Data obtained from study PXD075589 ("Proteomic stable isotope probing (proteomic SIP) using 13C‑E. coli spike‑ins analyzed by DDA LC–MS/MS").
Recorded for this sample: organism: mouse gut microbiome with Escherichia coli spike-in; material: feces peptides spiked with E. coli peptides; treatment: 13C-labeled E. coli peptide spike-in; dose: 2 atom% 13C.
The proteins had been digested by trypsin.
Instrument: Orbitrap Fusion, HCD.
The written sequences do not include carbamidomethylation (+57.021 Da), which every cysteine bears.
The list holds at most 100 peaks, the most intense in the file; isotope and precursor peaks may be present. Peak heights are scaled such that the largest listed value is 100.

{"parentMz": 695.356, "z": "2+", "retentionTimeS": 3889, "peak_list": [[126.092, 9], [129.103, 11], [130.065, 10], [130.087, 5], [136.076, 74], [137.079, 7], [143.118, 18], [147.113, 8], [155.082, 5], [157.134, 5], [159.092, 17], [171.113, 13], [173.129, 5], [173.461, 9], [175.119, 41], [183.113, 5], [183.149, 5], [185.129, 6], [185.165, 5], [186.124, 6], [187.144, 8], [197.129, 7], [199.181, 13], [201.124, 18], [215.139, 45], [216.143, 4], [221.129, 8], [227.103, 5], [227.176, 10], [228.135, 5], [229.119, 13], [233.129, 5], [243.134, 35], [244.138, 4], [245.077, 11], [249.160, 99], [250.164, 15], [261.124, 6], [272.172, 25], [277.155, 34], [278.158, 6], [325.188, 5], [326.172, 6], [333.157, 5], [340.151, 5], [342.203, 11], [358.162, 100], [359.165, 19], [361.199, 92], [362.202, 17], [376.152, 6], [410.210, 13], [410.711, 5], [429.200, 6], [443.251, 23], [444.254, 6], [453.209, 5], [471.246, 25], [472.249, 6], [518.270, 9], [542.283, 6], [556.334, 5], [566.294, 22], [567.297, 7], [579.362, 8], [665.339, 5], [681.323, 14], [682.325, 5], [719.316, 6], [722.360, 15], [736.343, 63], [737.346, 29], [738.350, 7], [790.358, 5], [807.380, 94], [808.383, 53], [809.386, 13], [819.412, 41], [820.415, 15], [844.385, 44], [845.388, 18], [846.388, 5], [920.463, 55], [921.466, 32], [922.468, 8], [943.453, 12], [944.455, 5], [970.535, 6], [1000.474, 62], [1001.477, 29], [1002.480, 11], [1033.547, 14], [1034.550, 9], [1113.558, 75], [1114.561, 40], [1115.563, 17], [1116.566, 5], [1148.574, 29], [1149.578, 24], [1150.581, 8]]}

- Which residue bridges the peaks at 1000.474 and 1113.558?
  Gap 113.084: leucine or isoleucine (L/I), residue mass 113.084.

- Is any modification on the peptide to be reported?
  The answer is no.

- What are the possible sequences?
    YILGVYDLYDR (confidence 0.99)

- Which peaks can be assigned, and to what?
  136.076 (Y immonium) | 137.079 (Y immonium isotope) | 175.119 (y1) | 249.160 (a2) | 250.164 (a2 isotope) | 277.155 (b2) | 278.158 (b2 isotope) | 453.209 (y3) | 566.294 (y4) | 567.297 (y4 isotope) | 681.323 (y5) | 682.325 (y5 isotope) | 844.385 (y6) | 845.388 (y6 isotope) | 846.388 (y6 2nd isotope) | 943.453 (y7) | 944.455 (y7 isotope) | 1000.474 (y8) | 1001.477 (y8 isotope) | 1002.480 (y8 2nd isotope) | 1113.558 (y9) | 1114.561 (y9 isotope) | 1115.563 (y9 2nd isotope) | 1116.566 (y9 3rd isotope)

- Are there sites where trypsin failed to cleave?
  No.

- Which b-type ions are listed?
  b2.

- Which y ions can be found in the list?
  y1, y3, y4, y5, y6, y7, y8 and y9.

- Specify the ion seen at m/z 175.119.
  At m/z 175.119: y1, corresponding to the last residue (R), charge 1+.